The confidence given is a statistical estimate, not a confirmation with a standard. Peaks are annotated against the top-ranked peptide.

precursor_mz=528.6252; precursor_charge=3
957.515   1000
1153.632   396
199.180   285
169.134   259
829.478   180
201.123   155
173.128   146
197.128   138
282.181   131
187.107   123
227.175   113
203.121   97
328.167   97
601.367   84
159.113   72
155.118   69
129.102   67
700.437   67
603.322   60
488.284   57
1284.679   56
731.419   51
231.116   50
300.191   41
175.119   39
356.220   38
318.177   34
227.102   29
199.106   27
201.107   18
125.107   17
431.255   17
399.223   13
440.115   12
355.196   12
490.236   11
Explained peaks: y1 = 175.119, y3 = 490.236, y4 = 603.322, y5 = 731.419, y7 = 957.515, y9 = 1153.632, y10 = 1284.679, b2 = 201.123, b3 = 300.191, b3-H2O = 282.181, a2 = 173.128, int(SV-CO) = 159.113, int(PV-CO) = 169.134, int(SV) = 187.107, int(PV) = 197.128, int(PE-CO) = 199.106, int(VM-CO) = 203.121, int(PE) = 227.102, int(VM) = 231.116, int(VMP) = 328.167, int(PEK) = 355.196
Leading candidate: LSVMPVPEKLWER
How sure: confident, 99%
Modified residues: none
Formula: C73H118N18O19S
Precursor mass error: -0.2 ppm
Share of listed intensity explained: 74%
Bonds covered: 8 of 12
From protein: EVE domain-containing protein (NVIE_027790, A0A060HUE9)
Location: 120-132

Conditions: The material is from Nitrososphaera viennensis EN76. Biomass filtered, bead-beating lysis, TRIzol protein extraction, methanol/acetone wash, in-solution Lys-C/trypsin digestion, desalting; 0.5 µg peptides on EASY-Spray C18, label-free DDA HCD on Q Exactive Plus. Recorded for this sample: strain: EN76; material: cells; treatment: copper limitation (TETA chelator); time: 13 days; extract: TRIzol protein extract. The enzyme used for digestion was trypsin. The mass spectrometer used for acquisition was Q Exactive Plus. Where isotope peaks gave a fragment's charge, it was converted to its singly charged m/z.